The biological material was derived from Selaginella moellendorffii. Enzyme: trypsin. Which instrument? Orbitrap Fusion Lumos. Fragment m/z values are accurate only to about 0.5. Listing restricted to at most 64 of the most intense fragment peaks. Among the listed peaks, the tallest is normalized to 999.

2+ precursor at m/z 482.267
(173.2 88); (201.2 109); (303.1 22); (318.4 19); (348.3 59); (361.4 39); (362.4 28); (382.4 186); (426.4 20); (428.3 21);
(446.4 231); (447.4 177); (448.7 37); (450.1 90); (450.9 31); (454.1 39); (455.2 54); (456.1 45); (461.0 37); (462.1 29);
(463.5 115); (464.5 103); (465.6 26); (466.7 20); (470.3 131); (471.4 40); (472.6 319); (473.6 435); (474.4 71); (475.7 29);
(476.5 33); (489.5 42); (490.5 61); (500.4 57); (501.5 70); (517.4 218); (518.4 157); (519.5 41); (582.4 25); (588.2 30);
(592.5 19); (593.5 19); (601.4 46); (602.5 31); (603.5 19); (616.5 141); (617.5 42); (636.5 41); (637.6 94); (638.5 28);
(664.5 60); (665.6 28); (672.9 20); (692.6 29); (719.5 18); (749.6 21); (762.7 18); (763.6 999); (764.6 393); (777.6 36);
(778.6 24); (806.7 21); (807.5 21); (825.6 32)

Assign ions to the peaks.
y3 +NGK: 318.4
y5 +GA: 446.4
y6 +A: 517.4
y7 +V: 616.5
y8 +F: 763.6
y8(2+): 382.4
b2 +TV: 201.2
b3 +F: 348.3
b4 +V: 447.4
b5 +A: 518.4
y5-H2O: 428.3
a2: 173.2
prec-H2O(2+): 473.6
b5+i: 519.5
y7+i: 617.5
y8+i: 764.6

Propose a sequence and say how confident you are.
TVFVAGANGK
Est. probability: 99%